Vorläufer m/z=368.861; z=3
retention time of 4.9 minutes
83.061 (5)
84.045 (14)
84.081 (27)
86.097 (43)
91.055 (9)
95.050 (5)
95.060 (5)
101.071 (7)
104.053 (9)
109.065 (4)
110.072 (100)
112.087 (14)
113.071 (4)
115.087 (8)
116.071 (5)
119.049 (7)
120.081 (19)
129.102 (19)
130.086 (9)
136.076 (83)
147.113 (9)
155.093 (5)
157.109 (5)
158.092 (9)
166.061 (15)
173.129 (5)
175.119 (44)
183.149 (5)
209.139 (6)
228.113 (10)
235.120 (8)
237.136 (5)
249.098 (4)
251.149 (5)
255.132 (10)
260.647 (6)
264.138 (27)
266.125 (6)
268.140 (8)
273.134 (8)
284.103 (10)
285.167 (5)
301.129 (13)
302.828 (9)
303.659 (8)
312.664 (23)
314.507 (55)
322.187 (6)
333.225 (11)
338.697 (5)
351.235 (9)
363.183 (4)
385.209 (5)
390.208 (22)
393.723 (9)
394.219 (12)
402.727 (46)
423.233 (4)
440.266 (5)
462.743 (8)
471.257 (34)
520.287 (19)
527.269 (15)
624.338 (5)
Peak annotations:
175.119: y1
322.187: y2
423.233: y3
520.287: y4
260.647: y4^2+
338.697: y5^2+
402.727: y6^2+
471.257: y7^2+
314.507: y7^3+
301.129: b2
157.109: y1-H2O
158.092: y1-NH3
393.723: y6-H2O^2+
462.743: y7-NH3^2+
273.134: a2
363.183: precursor-NH3^3+
266.125: internal HQ
285.167: internal QR
84.045: Q-NH3 immonium
101.071: Q immonium
110.072: H immonium
112.087: R-NH3 immonium
120.081: F immonium
136.076: Y immonium
Peptide: YHQRPTFR (99%)
Monoisotopic mass: 1103.5625 Da; Intensity explained: 56%; Backbone bonds with an ion: 7 of 7; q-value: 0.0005; Species: Mus musculus; Order taken from the database: none

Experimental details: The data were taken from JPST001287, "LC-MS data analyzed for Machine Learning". Taxonomy: Mus musculus. Sample details: strain: C57BL/6; material: liver; health: healthy adult male; extract: tryptic and Lys-C peptides. Cleaved with trypsin. Data acquired on Q Exactive.